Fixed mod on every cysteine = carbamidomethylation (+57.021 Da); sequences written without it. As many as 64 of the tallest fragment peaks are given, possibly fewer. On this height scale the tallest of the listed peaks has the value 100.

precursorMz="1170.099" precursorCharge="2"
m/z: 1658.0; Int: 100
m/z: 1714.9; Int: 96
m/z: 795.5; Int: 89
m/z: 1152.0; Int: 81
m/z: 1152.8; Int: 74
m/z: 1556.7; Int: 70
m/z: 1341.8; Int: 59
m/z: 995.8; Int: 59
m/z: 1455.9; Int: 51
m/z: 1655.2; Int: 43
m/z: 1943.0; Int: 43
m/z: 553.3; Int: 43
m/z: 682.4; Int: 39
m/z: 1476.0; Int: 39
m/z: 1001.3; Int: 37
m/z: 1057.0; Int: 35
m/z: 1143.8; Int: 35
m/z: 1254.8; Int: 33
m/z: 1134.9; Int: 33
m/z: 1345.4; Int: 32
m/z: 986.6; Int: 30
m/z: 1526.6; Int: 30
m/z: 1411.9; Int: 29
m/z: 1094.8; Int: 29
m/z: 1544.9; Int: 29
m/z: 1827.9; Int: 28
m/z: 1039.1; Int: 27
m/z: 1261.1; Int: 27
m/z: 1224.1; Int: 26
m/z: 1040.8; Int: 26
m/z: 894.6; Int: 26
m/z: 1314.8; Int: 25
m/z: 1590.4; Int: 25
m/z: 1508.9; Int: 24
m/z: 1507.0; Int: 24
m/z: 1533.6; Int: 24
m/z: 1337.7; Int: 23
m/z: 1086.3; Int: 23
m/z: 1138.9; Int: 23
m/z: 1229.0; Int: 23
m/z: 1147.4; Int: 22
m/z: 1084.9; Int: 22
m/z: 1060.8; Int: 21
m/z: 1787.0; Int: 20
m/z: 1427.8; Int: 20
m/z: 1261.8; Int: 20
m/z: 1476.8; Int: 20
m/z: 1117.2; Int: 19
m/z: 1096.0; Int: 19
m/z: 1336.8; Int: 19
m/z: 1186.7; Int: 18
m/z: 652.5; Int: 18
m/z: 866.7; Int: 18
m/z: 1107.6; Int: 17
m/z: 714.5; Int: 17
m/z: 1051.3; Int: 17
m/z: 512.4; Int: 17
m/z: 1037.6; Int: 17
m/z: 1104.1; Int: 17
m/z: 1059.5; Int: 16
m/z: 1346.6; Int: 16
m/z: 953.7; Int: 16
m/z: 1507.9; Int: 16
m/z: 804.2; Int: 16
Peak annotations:
553.3 y5
682.4 y6
795.5 y7
894.6 y8
995.8 y9
1094.8 y10
1254.8 y11
1341.8 y12
1455.9 y13
1556.7 y14
1714.9 y16
1827.9 y17
1943.0 y18
1057.0 y20^2+
512.4 b5
1544.9 b15
1787.0 b17
866.7 b9-H2O
1427.8 b14-H2O
1658.0 y15 or b16
Peptide matches: {"IIGIDLGTTNSCVTVLEGDEPK[+8.0142]": "very strong"}
Molecular formula: C93[13C]6H167N23[15N]2O37S
Calculated mass: 2338.1817 Da
Matched intensity: 44%
Taxon: Staphylococcus aureus
Neutral mass: 2338.183 Da

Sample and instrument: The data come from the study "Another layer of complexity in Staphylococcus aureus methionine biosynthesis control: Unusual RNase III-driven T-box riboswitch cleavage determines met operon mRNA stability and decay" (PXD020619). The origin of the sample is Staphylococcus aureus subsp. aureus str. Newman. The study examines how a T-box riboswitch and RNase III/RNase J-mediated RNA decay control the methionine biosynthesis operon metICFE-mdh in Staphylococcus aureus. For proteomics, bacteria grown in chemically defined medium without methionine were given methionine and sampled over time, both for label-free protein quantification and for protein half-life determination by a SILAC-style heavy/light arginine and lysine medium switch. Enzyme: trypsin. Fragmentation mode: CID. Fragments were measured at unit resolution, so match them within 0.5 m/z.